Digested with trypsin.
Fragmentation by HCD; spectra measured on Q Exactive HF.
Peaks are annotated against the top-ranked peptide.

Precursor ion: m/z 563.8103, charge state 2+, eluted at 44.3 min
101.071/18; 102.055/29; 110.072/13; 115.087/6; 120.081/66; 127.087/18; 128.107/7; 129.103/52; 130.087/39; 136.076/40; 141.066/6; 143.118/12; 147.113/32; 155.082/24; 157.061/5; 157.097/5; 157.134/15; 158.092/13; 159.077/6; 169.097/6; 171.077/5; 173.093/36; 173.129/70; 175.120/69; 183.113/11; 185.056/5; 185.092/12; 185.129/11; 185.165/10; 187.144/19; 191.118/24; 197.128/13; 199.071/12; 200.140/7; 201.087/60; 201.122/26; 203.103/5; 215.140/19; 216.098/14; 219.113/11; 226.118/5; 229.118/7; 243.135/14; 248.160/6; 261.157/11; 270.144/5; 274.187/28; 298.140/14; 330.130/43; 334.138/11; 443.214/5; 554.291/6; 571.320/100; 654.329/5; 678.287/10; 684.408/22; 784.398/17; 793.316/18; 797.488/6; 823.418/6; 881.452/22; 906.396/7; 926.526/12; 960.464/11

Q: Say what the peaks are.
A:
175.12 → y1 +R
274.19 → y2 +V
571.32 → y5 +PAE
684.41 → y6 +I
797.49 → y7 +L
926.53 → y8 +E
201.09 → b2 +AE
330.13 → b3 +E
443.21 → b4 +L
158.09 → y1-NH3
554.29 → y5-NH3
173.09 → a2
298.14 → int. PAE
102.06 → E immonium

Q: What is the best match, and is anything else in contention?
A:
1. AEELIPAEVR (prob. 99%)

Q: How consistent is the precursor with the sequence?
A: Referenced to the computed m/z of 563.8088, the error is +2.7 ppm.

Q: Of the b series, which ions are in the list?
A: b2, b3 and b4.

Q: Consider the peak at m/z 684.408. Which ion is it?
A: Identity of m/z 684.408: y6 - the last 6 residues (IPAEVR), charge 1+.